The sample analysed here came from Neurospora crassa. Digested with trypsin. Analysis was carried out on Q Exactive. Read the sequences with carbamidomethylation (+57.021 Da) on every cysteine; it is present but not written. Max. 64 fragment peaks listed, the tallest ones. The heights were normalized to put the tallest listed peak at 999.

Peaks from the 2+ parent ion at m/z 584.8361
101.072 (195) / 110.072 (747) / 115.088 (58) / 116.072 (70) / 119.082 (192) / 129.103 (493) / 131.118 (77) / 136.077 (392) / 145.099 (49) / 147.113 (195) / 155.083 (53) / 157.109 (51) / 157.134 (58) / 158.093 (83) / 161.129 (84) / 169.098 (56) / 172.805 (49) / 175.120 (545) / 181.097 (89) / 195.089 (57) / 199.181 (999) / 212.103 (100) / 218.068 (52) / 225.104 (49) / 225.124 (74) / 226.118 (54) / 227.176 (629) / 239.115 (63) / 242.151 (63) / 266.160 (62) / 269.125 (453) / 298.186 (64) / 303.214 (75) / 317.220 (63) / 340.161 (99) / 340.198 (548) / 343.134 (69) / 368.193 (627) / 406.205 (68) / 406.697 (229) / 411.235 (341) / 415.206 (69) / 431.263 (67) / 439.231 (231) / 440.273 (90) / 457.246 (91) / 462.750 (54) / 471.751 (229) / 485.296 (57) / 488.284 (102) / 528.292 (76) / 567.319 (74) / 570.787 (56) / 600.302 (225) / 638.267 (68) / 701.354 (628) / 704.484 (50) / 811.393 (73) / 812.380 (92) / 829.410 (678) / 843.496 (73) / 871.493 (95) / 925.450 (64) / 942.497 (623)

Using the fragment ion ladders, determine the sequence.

The precursor is at m/z 584.8361, its charge is 2+, and its neutral mass is 1167.658 Da.

From the C-terminus, the y series, with water plus one proton (19.018) as its origin:
y1 175.120: +156.102 = R
y2 303.214: +128.094 = K
y3 440.273: +137.059 = H
y4 600.302: +160.029 = C(+57.02)
y5 701.354: +101.052 = T
y6 829.410: +128.056 = Q
y7 942.497: +113.087 = L/I
From the end of the y ladder to the whole peptide (MH+): 226.17 = possibly L/I + L/I

Sequence with mass gaps: <226.17>LQTCHKR. L stands for leucine or isoleucine, which have the same mass.

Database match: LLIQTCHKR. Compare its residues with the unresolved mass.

- LL: calculated 226.168, observed 226.17
Its calculated mass is 1167.655 Da, and the precursor gives 1167.658.

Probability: 0.99
Annotated peaks: 101.072 is imm. Q, 110.072 is imm. H, 157.109 is y1-H2O, 158.093 is y1-NH3, 175.120 is y1, 199.181 is a2, 227.176 is b2, 242.151 is IQ internal, 266.160 is HK internal, 303.214 is y2, 406.205 is y6-H2O^2+, 406.697 is y6-NH3^2+, 415.206 is y6^2+, 440.273 is y3, 462.750 is y7-H2O^2+, 471.751 is y7^2+, 528.292 is y8^2+, 600.302 is y4, 701.354 is y5, 811.393 is y6-H2O, 812.380 is y6-NH3, 829.410 is y6, 942.497 is y7